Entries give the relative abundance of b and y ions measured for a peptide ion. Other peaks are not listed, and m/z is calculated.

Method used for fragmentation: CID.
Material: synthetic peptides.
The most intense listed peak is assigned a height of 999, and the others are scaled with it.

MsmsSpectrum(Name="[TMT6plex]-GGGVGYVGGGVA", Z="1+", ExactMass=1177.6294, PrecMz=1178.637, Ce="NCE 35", ions=[(344.213,20,"b2"),(401.235,90,"b3"),(500.303,210,"b4"),(557.324,350,"b5"),(720.388,929,"b6"),(819.456,789,"b7"),(876.478,330,"b8"),(892.452,20,"y11"),(933.499,280,"b9"),(990.521,759,"b10"),(1089.589,999,"b11")])

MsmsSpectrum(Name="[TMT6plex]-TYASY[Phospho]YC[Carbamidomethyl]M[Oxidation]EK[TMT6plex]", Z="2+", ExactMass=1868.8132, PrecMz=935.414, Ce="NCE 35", ions=[(331.218,70,"b1"),(376.276,140,"y1"),(494.281,170,"b2"),(505.318,50,"y2"),(565.318,180,"b3"),(652.354,80,"y3"),(653.258,20,"y7++"),(812.384,50,"y4"),(895.380,999,"b5"),(975.448,80,"y5"),(1058.443,60,"b6"),(1218.474,80,"y6"),(1305.509,150,"y7"),(1365.509,20,"b8"),(1376.547,140,"y8"),(1494.552,60,"b9"),(1539.610,60,"y9")])

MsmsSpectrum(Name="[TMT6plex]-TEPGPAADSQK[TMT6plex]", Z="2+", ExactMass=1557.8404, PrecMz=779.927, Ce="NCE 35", ions=[(331.218,120,"b1"),(376.276,120,"y1"),(460.260,569,"b2"),(473.264,20,"y7++"),(504.334,40,"y2"),(550.301,90,"y9++"),(557.313,20,"b3"),(591.366,799,"y3"),(614.335,90,"b4"),(614.822,30,"y10++"),(706.393,130,"y4"),(848.468,10,"y6"),(853.462,50,"b7"),(945.520,130,"y7"),(968.489,549,"b8"),(1002.542,80,"y8"),(1055.521,20,"b9"),(1099.594,999,"y9"),(1183.579,50,"b10"),(1228.637,40,"y10")])

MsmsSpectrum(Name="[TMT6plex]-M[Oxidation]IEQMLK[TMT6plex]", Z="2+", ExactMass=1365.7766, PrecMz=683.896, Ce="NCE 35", ions=[(376.276,999,"y1"),(377.206,649,"b1"),(439.254,20,"y5++"),(489.360,739,"y2"),(490.290,370,"b2"),(619.332,410,"b3"),(620.400,639,"y3"),(747.391,120,"b4"),(748.459,519,"y4"),(877.501,210,"y5"),(878.431,609,"b5"),(990.586,280,"y6"),(991.515,679,"b6")])

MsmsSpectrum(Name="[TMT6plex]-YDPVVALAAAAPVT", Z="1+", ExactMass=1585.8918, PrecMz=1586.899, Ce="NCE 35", ions=[(508.260,120,"b2"),(704.382,60,"b4"),(803.450,140,"b5"),(874.487,180,"b6"),(987.571,250,"b7"),(1058.608,340,"b8"),(1129.646,430,"b9"),(1200.683,659,"b10"),(1271.720,999,"b11"),(1467.841,80,"b13")])